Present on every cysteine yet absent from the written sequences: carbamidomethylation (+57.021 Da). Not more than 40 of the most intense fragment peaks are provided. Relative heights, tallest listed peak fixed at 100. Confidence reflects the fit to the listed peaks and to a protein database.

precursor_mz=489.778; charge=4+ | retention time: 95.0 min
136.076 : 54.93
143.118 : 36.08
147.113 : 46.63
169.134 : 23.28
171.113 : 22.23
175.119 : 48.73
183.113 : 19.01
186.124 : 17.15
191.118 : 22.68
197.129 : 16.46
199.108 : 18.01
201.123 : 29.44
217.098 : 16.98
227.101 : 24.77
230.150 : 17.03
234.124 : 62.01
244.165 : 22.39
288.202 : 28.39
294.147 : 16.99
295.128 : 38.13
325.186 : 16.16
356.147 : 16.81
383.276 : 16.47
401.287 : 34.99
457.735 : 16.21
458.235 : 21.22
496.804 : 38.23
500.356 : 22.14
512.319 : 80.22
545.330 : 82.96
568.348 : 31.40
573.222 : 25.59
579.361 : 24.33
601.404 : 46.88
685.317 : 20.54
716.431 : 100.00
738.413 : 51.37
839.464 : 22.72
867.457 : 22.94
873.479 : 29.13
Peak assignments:
ion	m/z
y(1)+	175.119
y(5)+	579.361
y(9)++	496.804
y(10)++	545.330
b(3)+	383.276
b(4)+	512.319
b(6)+	738.413
b(7)+	867.457
a(7)+	839.464
EPE internal	356.147
Sequences that fit: {"RLLEPEEPGLSRPPLPR": "90%"}
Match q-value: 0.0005
Organism: Mus musculus
Observed mass: 1955.083 Da
Stretches of unproven order: R1-L3, P5-E6, G9-R12, P13-P16

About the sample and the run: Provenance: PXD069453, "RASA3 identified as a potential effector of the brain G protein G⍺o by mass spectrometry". organism=Mus musculus. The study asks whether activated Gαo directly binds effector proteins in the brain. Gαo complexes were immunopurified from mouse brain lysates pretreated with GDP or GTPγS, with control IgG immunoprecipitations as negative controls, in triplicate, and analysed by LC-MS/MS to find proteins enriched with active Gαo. Experimental condition: material: whole brain lysate immunoprecipitate; treatment: anti-Gαo IP, GDP; dose: 100 µM nucleotide; extract: gel plug in-gel tryptic digest. The proteins underwent trypsin digestion. Data acquired on Q Exactive Plus.